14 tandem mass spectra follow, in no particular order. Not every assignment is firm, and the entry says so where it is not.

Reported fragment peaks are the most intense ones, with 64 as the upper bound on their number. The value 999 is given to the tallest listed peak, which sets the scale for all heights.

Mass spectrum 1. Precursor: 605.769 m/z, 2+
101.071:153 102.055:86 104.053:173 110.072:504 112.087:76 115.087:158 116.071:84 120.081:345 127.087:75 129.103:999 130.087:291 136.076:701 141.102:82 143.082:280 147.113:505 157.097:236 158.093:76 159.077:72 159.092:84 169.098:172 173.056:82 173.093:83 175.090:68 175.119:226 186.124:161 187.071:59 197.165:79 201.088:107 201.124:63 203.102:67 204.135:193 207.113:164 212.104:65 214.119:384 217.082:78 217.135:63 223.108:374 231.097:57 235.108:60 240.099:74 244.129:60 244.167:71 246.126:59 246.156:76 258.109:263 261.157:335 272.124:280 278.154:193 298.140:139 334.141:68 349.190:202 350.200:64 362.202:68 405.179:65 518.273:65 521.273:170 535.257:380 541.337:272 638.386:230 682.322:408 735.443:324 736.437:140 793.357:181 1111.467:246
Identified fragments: y1 (147.113), y2 (278.154), y3 (349.190), y5 (535.257), y6 (682.322), y10 (1111.467), b2 (157.097), b3 (272.124), y1-NH3 (130.087), y7-NH3 (793.357), a2 (129.103), a3 (244.129), GEA-H2O internal (240.099), GEA internal (258.109), FGE internal (334.141), EQF internal (405.179), imm(Q) (101.071), imm(E) (102.055), imm(M) (104.053), imm(F) (120.081)
Putative IDs:
1. VGDEQFGEAMK (confidence 90%)
Matched intensity: 43%
Bonds covered: 8 of 10

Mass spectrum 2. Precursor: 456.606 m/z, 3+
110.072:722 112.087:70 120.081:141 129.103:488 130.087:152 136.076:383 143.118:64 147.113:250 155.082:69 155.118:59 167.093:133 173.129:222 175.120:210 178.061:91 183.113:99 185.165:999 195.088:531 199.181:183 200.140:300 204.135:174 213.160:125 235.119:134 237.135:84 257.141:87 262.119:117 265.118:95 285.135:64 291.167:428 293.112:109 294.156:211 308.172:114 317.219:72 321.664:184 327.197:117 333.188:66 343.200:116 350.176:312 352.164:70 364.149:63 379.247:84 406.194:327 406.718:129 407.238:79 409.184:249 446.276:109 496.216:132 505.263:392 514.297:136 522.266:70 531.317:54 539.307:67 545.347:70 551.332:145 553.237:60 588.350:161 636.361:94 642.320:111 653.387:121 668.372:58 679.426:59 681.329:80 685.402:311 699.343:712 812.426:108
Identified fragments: y1 (147.113), y2 (204.135), y3 (317.219), y5 (551.332), y6 (679.426), y1-H2O (129.103), y1-NH3 (130.087), a2 (199.181), imm(H) (110.072), imm(Y) (136.076)
Putative IDs:
1. LLYEAVKPHLGK (confidence 90%)
Matched intensity: 22%
Bonds covered: 5 of 11

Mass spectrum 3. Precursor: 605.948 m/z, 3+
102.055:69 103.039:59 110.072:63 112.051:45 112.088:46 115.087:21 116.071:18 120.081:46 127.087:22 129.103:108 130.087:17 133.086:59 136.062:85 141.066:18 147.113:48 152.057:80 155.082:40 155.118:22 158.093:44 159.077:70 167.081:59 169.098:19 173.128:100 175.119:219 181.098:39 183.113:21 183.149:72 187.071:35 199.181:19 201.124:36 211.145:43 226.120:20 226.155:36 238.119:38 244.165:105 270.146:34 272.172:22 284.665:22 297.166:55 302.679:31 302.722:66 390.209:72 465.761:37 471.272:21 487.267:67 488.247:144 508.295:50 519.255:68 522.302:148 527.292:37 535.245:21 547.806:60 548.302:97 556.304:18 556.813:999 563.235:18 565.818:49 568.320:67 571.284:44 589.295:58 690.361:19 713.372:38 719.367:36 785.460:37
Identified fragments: y1 (175.119), y4 (488.247), y5 (589.295), y1-NH3 (158.093), y5-H2O (571.284), imm(E) (102.055), imm(H) (110.072), imm(R-NH3) (112.088)
Putative IDs:
1. NTLHS(ph)PTEGPLTPSER (confidence 40%)
2. NTLHSPTEGPLT(ph)PSER (confidence 10%)
3. NTLHSPT(ph)EGPLTPSER (confidence 5%)
The site of the modification is ambiguous.

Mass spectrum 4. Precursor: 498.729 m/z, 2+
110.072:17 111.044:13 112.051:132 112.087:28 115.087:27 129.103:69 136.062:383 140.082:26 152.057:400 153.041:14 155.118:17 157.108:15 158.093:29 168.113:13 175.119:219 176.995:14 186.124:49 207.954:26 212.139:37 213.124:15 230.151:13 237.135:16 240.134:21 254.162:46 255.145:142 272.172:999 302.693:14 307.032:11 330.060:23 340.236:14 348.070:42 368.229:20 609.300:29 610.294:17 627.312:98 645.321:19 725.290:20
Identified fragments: y1 (175.119), y2 (272.172), b2 (186.124), b7 (725.290), y1-H2O (157.108), y1-NH3 (158.093), y2-H2O (254.162), b2-H2O (168.113), b3-H3PO4 (255.145), b4-H3PO4 (368.229), b7-H3PO4 (627.312), imm(R-NH3) (112.087)
Putative IDs:
1. KGS(ph)IGSDPR (confidence 90%)
2. KGSIGS(ph)DPR (confidence 5%)
The site of the modification is ambiguous.
Matched intensity: 54%
Bonds covered: 3 of 8

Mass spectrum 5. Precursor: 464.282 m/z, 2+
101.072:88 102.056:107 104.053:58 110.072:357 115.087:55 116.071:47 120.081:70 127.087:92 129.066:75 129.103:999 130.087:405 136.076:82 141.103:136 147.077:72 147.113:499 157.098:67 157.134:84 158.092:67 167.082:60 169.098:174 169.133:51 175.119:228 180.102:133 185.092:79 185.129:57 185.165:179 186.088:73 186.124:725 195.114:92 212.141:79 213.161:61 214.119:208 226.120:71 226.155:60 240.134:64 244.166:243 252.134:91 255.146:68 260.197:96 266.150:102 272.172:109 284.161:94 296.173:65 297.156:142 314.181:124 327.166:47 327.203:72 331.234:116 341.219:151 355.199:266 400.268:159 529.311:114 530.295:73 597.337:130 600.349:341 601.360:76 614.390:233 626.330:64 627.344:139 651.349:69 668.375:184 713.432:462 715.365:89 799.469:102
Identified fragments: y1 (147.113), y2 (260.197), y3 (331.234), y6 (614.390), y8 (799.469), b2 (186.124), b3 (314.181), b6 (597.337), b7 (668.375), y1-H2O (129.103), y1-NH3 (130.087), b2-NH3 (169.098), b3-H2O (296.173), b3-NH3 (297.156), b7-NH3 (651.349), PSV-H2O internal (266.150), PSV internal (284.161), PSVA internal (355.199), imm(Q) (101.072)
Putative IDs:
1. KGQPSVAIK (confidence 99%)
Matched intensity: 47%
Bonds covered: 6 of 8

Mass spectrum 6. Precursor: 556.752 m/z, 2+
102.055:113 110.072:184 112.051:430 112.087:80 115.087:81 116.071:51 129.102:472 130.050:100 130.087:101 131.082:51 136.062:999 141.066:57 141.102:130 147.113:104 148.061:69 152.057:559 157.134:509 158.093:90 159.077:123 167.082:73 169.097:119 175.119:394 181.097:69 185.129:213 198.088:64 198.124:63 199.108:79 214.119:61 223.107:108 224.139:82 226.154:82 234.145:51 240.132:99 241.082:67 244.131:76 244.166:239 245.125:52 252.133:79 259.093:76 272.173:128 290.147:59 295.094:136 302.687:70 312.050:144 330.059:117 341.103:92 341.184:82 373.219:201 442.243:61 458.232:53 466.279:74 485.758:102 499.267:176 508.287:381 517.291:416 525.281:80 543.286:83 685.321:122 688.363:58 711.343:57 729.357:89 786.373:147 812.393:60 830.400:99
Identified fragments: y1 (175.119), y3 (373.219), b2 (185.129), y1-NH3 (158.093), y4-H3PO4 (442.243), y5-H3PO4 (543.286), y7-H3PO4 (729.357), y8-H3PO4 (830.400), a2 (157.134), imm(E) (102.055), imm(R-NH3) (112.087)
Putative IDs:
1. ALTGETS(ph)PTR (confidence 90%)
2. ALTGET(ph)SPTR (confidence 5%)
The site of the modification is ambiguous.
Matched intensity: 20%
Bonds covered: 3 of 9

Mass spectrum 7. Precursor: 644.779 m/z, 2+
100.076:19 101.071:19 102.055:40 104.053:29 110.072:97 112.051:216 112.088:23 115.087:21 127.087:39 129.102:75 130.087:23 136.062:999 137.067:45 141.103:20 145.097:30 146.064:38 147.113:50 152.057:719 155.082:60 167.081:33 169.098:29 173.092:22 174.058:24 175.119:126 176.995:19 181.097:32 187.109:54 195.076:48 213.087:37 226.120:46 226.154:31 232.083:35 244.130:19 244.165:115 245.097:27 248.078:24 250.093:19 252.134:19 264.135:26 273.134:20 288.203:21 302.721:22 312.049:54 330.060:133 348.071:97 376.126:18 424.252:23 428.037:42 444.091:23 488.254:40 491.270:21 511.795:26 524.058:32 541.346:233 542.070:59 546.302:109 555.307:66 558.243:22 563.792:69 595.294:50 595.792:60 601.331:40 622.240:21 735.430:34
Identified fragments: y1 (175.119), y2 (288.203), y5 (541.346), y7 (735.430), b2-CH4SO (195.076), p-H3PO4²⁺ (595.792), imm(Q) (101.071), imm(M) (104.053), imm(H) (110.072), imm(R-NH3) (112.088)
Putative IDs:
1. (pyro)-QM(ox)S(ph)QGHPGVIR (confidence 90%)
Matched intensity: 15%
Bonds covered: 4 of 10

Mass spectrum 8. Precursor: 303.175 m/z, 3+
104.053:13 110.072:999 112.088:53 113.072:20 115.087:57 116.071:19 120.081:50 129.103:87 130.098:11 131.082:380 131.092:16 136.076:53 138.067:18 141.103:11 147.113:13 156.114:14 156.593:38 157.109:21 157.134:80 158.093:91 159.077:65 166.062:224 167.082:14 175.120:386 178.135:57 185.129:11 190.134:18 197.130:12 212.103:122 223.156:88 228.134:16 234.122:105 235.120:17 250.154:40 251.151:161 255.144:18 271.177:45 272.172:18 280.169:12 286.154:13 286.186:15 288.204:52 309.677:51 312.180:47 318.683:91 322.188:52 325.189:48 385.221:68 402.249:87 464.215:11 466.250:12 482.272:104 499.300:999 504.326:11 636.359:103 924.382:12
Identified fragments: y1 (175.120), y2 (288.204), y3 (402.249), y4 (499.300), y4²⁺ (250.154), y5 (636.359), y5²⁺ (318.683), b2 (159.077), y1-H2O (157.109), y1-NH3 (158.093), y2-NH3 (271.177), y3-NH3 (385.221), y4-NH3 (482.272), a2 (131.082), AI-CO internal (157.134), AI internal (185.129), PN internal (212.103), IH-CO internal (223.156), NI internal (228.134), HP internal (235.120), IH internal (251.151), AIH internal (322.188), PNI internal (325.189), imm(H) (110.072), imm(R-NH3) (112.088)
Putative IDs:
1. SAIHPNIR (confidence 99%)
Matched intensity: 80%
Bonds covered: 6 of 7

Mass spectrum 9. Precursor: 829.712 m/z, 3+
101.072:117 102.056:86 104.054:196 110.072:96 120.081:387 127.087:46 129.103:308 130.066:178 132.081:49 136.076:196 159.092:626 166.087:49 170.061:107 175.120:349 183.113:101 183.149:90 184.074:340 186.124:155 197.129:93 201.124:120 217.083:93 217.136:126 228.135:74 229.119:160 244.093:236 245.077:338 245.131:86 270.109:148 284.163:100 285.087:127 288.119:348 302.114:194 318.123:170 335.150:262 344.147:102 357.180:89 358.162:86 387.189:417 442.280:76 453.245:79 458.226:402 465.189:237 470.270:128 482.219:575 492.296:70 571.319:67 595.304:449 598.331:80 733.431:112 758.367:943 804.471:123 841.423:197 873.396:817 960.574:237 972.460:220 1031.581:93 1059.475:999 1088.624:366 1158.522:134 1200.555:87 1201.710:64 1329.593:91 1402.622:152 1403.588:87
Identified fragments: y1 (175.120), y2 (335.150), y3 (482.219), y4 (595.304), y5 (758.367), y6 (873.396), y7 (1059.475), y10 (1402.622), b2 (186.124), b5 (470.270), b7 (598.331), b8²⁺ (357.180), b9 (841.423), b10 (972.460), b12 (1200.555), y2-NH3 (318.123), y3-NH3 (465.189), b5-NH3 (453.245), a5 (442.280), ID-CO internal (201.124), DE-CO internal (217.083), MI-CO internal (217.136), NI internal (228.135), ID internal (229.119), DQ internal (244.093), DE internal (245.077), MI internal (245.131), WD internal (302.114), DEV internal (344.147), IDE internal (358.162), imm(Q) (101.072), imm(E) (102.056), imm(M) (104.054), imm(F) (120.081), imm(Y) (136.076), imm(W) (159.092)
Putative IDs:
1. GKGNIGADQMIDEVWDYIFC(cam)R (confidence 90%)
Matched intensity: 68%
Bonds covered: 15 of 20

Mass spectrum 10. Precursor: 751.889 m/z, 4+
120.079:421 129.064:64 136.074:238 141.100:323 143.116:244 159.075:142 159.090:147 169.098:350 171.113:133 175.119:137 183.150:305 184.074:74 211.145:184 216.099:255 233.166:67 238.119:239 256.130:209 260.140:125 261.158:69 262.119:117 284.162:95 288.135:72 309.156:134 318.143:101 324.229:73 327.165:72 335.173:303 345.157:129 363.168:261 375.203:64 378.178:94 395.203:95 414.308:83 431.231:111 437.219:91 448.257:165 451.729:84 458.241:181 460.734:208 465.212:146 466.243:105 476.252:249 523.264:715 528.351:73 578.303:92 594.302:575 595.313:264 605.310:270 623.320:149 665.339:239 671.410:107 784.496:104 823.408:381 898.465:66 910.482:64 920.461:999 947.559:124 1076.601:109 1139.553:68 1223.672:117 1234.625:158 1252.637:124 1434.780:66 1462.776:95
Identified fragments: y1 (175.119), y3 (395.203), y4 (466.243), y5 (523.264), y6 (594.302), y7 (665.339), y9 (823.408), y10 (920.461), y10²⁺ (460.734), b2 (159.075), b3 (216.099), b4 (363.168), b5 (476.252), b6 (623.320), y3-NH3 (378.178), y10-H2O²⁺ (451.729), b4-H2O (345.157), b5-H2O (458.241), b6-H2O (605.310), a4 (335.173), a5 (448.257), PA internal (169.098), PI-CO internal (183.150), PI internal (211.145), FL-CO internal (233.166), TGP-H2O internal (238.119), TGP internal (256.130), FL internal (261.158), GGF internal (262.119), PIL internal (324.229), PASA internal (327.165), GGFL internal (375.203), imm(F) (120.079), imm(Y) (136.074)
Putative IDs:
1. TGGFLFPILSQSFHTGPSPIPASAAGAYGR (confidence 90%)
Matched intensity: 70%
Bonds covered: 13 of 29

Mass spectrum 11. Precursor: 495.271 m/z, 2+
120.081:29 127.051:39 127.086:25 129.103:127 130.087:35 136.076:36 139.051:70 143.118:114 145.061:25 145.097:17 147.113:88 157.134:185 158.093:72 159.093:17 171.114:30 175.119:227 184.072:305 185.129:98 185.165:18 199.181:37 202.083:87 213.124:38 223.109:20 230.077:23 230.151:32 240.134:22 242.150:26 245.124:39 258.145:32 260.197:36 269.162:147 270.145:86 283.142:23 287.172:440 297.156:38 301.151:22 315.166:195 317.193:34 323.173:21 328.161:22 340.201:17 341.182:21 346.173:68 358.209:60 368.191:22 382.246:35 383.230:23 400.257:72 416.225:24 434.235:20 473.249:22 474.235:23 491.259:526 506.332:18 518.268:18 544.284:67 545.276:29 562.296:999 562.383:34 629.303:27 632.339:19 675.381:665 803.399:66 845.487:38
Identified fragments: y1 (175.119), y4 (434.235), y5 (491.259), y6 (562.296), y7 (675.381), y9 (845.487), b2 (145.061), b3 (202.083), b4 (315.166), y1-NH3 (158.093), y2-NH3 (245.124), y3-NH3 (346.173), y4-H2O (416.225), y5-H2O (473.249), y5-NH3 (474.235), y6-H2O (544.284), b2-H2O (127.051), b3-H2O (184.072), b4-H2O (297.156), a4 (287.172), GL-CO internal (143.118), IA-CO internal (157.134), GL internal (171.114), IA internal (185.129), SGL-H2O internal (240.134), IAG internal (242.150), SGL internal (258.145), AGAT internal (301.151)
Putative IDs:
1. GSGLIAGATSR (confidence 99%)
Matched intensity: 75%
Bonds covered: 7 of 10

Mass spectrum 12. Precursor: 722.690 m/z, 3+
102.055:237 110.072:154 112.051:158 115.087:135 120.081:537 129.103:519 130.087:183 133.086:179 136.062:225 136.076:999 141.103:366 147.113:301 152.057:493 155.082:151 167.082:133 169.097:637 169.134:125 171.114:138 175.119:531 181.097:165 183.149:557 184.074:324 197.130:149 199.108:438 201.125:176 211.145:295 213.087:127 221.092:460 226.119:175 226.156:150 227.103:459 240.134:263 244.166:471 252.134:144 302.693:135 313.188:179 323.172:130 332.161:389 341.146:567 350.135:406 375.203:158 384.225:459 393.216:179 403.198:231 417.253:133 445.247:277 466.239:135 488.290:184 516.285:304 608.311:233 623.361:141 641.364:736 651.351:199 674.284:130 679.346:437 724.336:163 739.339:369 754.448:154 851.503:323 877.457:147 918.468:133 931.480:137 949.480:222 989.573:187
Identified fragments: y1 (147.113), y2 (244.166), y7 (739.339), y9 (949.480), b2 (169.097), b3 (240.134), b4 (403.198), b5 (516.285), b6 (679.346), y1-H2O (129.103), y1-NH3 (130.087), y2-H2O (226.156), y3-H3PO4 (313.188), y4-H3PO4 (384.225), y7-H3PO4 (641.364), y8-H3PO4 (754.448), y9-H3PO4 (851.503), y9-H2O²⁺ (466.239), a2 (141.103), a4 (375.203), a5 (488.290), a6 (651.351), PAY internal (332.161), PEN internal (341.146), PAYL internal (445.247), PAYLY internal (608.311), imm(E) (102.055), imm(Y) (136.076)
Putative IDs:
1. APAYLYPTPENPLGTVAS(ph)PK (confidence 99%)
Matched intensity: 53%
Bonds covered: 9 of 19

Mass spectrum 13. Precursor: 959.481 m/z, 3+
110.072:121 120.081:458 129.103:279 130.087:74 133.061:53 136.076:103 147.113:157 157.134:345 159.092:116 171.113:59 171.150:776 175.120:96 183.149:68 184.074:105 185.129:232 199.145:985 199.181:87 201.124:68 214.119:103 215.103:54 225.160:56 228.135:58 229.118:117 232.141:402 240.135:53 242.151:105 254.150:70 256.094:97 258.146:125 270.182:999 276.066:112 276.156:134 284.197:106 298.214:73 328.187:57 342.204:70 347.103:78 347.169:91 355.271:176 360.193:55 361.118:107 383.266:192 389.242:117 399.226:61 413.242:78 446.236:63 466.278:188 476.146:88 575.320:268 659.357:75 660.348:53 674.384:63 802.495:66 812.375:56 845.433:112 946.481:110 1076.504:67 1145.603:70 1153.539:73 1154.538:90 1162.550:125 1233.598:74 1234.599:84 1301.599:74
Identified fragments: y1 (147.113), y2 (276.156), y3 (389.242), y4 (575.320), y5 (674.384), y6 (802.495), y16²⁺ (946.481), b2 (199.145), b3 (270.182), b4 (383.266), y1-H2O (129.103), y1-NH3 (130.087), y2-H2O (258.146), a2 (171.150), a4 (355.271), AI-CO internal (157.134), VA internal (171.113), AI internal (185.129), ID-CO internal (201.124), DV internal (215.103), LN internal (228.135), ID internal (229.118), DC(cam) internal (276.066), VAI internal (284.197), AII internal (298.214), IDV internal (328.187), IID internal (342.204), DC(cam)A internal (347.103), C(cam)AE internal (361.118), AIID internal (413.242), DC(cam)AE internal (476.146), imm(F) (120.081), imm(W) (159.092)
Putative IDs:
1. VVAIIDVDC(cam)AELNGFDEVDKVWLEK (confidence 90%)
Matched intensity: 70%
Bonds covered: 10 of 24

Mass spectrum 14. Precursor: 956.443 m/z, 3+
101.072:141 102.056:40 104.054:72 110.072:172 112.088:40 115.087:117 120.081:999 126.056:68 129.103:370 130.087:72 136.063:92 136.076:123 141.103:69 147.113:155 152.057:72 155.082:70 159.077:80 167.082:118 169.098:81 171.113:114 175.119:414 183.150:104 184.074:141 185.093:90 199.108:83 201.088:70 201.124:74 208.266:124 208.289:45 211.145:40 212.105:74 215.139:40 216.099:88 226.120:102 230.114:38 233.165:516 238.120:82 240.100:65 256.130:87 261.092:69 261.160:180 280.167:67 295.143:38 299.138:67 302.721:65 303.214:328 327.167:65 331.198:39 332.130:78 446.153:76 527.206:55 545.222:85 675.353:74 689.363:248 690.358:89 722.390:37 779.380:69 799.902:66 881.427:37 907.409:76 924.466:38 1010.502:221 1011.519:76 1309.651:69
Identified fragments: y1 (175.119), y2 (303.214), y6 (689.363), y9 (1010.502), y12 (1309.651), b2 (261.160), a2 (233.165), AS internal (159.077), PS-H2O internal (167.082), PT-CO internal (171.113), PS internal (185.093), PT internal (199.108), LT internal (215.139), imm(H) (110.072), imm(R-NH3) (112.088), imm(F) (120.081)
Putative IDs:
1. IFSGDADVVDLTASS(ph)PTTPSHPSSDKR (confidence 35%)
2. IFSGDADVVDLTAS(ph)SPTTPSHPSSDKR (confidence 10%)
3. IFS(ph)GDADVVDLTASSPTTPSHPSSDKR (confidence 5%)
4. IFSGDADVVDLT(ph)ASSPTTPSHPSSDKR (confidence 5%)
The site of the modification is ambiguous.

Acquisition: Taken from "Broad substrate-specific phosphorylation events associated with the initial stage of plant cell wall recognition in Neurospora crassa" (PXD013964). This one is from Neurospora crassa. Protease for the digest: trypsin. MS instrument: Q Exactive.